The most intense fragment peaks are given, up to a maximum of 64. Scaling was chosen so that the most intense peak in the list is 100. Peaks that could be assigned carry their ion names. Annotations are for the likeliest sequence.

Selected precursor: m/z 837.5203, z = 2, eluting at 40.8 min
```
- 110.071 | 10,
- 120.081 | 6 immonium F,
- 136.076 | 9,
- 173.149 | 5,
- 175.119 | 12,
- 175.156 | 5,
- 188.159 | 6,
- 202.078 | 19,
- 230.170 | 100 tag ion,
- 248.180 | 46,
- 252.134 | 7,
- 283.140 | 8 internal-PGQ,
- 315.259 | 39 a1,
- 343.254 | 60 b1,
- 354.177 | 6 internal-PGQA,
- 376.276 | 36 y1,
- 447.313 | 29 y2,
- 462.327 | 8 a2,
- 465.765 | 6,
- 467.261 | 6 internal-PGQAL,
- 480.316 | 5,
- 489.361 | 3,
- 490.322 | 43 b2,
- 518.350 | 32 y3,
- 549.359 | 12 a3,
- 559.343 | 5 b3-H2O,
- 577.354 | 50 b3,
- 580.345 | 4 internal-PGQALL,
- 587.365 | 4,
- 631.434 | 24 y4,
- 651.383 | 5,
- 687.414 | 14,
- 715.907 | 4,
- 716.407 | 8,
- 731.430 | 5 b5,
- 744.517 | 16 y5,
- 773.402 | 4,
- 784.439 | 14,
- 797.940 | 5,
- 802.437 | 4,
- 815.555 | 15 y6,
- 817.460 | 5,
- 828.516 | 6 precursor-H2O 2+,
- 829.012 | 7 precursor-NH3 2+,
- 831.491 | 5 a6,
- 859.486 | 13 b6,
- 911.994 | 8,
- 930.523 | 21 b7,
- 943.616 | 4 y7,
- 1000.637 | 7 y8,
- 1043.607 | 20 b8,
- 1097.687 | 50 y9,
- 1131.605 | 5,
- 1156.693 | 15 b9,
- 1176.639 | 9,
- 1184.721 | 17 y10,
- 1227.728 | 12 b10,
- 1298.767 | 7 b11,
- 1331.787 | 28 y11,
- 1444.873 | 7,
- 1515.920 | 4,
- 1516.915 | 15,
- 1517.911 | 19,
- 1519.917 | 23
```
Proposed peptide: [TMT6plex]-IFSPGQALLAAK[TMT6plex] (prob. 0.99)
Molecular formula: C73[13C]8H134N16[15N]2O19 | Monoisotopic mass: 1673.0282 Da | Bonds covered: 11 of 11 | Peptide ends: one end was not made by the enzyme

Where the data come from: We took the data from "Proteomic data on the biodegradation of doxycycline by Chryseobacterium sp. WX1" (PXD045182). Material from Chryseobacterium sp. P567 was analysed. Conditions of this sample: strain: WX1; material: cells; time: 24 h; medium: doxycycline degradation medium. The protease here was trypsin. These are HCD spectra acquired on Orbitrap Exploris 480.